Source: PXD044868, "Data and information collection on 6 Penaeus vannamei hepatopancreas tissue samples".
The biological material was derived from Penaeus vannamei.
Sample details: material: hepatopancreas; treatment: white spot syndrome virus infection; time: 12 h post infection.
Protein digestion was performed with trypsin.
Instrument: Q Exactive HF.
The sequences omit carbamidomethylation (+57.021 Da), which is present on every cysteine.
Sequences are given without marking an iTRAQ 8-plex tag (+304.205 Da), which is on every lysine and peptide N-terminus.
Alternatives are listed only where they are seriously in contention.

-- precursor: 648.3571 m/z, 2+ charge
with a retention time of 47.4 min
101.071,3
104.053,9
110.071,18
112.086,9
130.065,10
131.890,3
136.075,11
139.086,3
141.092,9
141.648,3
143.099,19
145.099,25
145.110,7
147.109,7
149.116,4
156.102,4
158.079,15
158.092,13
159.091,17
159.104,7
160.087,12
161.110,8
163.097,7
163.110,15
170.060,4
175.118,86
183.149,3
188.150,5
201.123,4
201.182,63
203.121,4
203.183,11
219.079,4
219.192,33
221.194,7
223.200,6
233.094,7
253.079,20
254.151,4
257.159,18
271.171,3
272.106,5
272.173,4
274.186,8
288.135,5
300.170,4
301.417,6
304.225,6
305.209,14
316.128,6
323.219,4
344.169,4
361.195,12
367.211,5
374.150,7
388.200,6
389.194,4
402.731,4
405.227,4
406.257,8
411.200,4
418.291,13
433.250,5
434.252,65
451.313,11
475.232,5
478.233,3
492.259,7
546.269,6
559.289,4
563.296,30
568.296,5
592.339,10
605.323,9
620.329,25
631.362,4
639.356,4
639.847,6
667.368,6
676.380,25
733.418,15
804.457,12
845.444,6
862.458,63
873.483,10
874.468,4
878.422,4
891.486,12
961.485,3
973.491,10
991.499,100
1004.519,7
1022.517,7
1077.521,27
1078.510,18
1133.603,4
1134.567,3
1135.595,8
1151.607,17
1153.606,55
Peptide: EWIASMVR, probability 0.99
Molecular formula: C51[13C]7H94N15[15N]O15S
Calculated mass: 1294.7010 Da
Precursor mass error: -1.1 ppm
Protein match: Transmembrane protein 245 (C7M84_004490, A0A423TKD5)
Neutral mass: 1294.700 Da
Order not shown by the fragments: none
Ions assigned:
ion	m/z
imm M	104.053
imm R-NH3	112.086
y1-NH3	158.092
imm W	159.091
y1	175.118
y2-NH3	257.159
y2	274.186
y3-NH3	388.200
y3	405.227
a1	406.257
b1	434.252
y4-NH3	475.232
y4	492.259
y5-NH3	546.269
y5	563.296
a2	592.339
b2	620.329
precursor-H2O²⁺	639.356
precursor-NH3²⁺	639.847
y6	676.380
b3	733.418
b4	804.457
y7	862.458
b5-H2O	873.483
b5	891.486
b6-H2O	1004.519
b6	1022.517